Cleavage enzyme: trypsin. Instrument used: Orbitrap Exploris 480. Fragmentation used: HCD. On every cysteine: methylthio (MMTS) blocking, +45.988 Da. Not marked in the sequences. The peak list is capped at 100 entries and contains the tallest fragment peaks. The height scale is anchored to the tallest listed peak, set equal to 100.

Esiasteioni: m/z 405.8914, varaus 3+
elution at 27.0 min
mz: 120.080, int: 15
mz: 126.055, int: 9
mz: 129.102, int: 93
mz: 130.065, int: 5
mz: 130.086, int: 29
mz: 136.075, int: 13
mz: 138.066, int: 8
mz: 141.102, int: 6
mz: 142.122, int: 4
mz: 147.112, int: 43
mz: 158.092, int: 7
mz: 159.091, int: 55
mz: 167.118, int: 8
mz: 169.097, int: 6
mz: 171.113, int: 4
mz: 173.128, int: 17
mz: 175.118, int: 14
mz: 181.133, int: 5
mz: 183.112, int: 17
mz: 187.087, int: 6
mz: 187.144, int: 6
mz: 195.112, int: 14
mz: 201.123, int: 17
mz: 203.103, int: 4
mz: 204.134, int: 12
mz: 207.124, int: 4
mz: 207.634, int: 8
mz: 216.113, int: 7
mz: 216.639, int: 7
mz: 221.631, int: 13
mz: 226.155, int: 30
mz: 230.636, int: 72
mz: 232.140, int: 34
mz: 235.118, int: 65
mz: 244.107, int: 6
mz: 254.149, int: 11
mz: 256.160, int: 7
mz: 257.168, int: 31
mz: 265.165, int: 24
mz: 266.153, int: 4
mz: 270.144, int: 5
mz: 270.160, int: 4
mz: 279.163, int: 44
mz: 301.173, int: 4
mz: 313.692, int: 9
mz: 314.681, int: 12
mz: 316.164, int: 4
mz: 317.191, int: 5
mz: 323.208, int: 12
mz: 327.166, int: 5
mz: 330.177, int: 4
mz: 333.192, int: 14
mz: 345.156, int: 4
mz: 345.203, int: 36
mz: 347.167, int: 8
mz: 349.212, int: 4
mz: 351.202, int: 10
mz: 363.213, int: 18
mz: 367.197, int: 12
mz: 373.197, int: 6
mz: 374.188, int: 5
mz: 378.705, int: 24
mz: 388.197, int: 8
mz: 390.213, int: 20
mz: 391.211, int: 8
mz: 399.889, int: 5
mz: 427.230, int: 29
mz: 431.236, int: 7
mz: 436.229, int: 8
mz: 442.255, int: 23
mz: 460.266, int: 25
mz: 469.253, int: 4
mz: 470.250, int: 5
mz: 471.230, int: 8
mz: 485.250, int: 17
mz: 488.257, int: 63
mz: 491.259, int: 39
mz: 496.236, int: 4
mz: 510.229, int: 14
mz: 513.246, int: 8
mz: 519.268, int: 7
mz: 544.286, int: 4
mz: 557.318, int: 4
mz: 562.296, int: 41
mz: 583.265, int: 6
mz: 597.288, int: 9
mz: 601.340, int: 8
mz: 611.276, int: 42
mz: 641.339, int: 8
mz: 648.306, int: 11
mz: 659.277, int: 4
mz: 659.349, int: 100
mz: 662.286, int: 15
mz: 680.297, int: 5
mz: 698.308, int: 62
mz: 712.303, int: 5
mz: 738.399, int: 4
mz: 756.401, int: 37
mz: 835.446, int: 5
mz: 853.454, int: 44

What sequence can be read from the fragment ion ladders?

The precursor has m/z 405.8914 and charge 3+, which gives a neutral mass of 1214.652 Da.

y series, reading in from the C-terminus, initial value water plus a proton (19.018):
y1 147.112: +128.094 = K
y2 333.192: +186.080 = W
y3 390.213: +57.021 = G
y4 491.259: +101.046 = T
y5 562.296: +71.037 = A
y6 659.349: +97.053 = P
y7 756.401: +97.052 = P
y8 853.454: +97.053 = P
Taking the last y ion from MH+ leaves 362.21 = an unread stretch

b ladder, starting at 1.007 for a proton, read from the N-terminus:
b2 235.118: +234.111 = a mass that would fit A + Y, or F + S, or H + P
b3 363.213: +128.095 = K
b4 460.266: +97.053 = P
b5 557.318: +97.052 = P

Reading, N- to C-terminus: (234.111 Da)KPPPATGWK (unresolved stretches are given as masses).

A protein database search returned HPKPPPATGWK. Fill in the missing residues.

- HP: calculated 234.112, observed 234.111
The whole peptide comes to 1214.656 Da, against 1214.652 measured.

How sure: firm
Fragment matches:
147.112  y1
333.192  y2
390.213  y3
491.259  y4
562.296  y5
659.349  y6
330.177  y6++
756.401  y7
378.705  y7++
853.454  y8
427.230  y8++
235.118  b2
363.213  b3
460.266  b4
230.636  b4++
557.318  b5
279.163  b5++
129.102  y1-H2O
130.086  y1-NH3
316.164  y2-NH3
544.286  y5-H2O
641.339  y6-H2O
835.446  y8-H2O
345.203  b3-H2O
442.255  b4-H2O
221.631  b4-H2O++
270.160  b5-H2O++
207.124  a2
399.889  precursor-H2O+++
141.102  PA-CO internal
167.118  PP-CO internal
169.097  PA internal
195.112  PP internal
216.113  GW-CO internal
226.155  PK internal
244.107  GW internal
270.144  PAT internal
323.208  PKP internal
327.166  PATG internal
345.156  TGW internal
367.197  PPAT internal
513.246  PATGW internal
159.091  imm W